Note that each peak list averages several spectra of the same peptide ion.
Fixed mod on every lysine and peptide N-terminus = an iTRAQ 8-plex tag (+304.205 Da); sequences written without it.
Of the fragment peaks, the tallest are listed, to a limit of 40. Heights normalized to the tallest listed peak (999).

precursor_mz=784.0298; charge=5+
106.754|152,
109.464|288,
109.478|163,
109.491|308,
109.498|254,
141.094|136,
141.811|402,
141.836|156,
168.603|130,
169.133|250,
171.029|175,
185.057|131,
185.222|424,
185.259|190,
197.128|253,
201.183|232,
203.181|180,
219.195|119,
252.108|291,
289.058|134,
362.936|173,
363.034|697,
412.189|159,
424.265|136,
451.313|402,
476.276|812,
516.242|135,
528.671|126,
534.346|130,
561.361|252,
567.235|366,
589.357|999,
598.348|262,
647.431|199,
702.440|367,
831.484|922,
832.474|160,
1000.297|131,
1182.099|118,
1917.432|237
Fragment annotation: y_1 +K (451.313), y_2 +M[Oxidation] (598.348), b_2 +GN (476.276), b_3 +I (589.357), b_4 +L (702.440), b_5 +E (831.484), y_2-64 (534.346), y_3-64 (647.431), a_3 (561.361), b_5 iso1 (832.474)
Peptide candidates:
* GNILELGPENASQVILSNPVLNEGALEELM[Oxidation]K (60%)
* none of these (40%)

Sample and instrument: In terms of species, the sample is from Arabidopsis thaliana. Ions fragmented via HCD.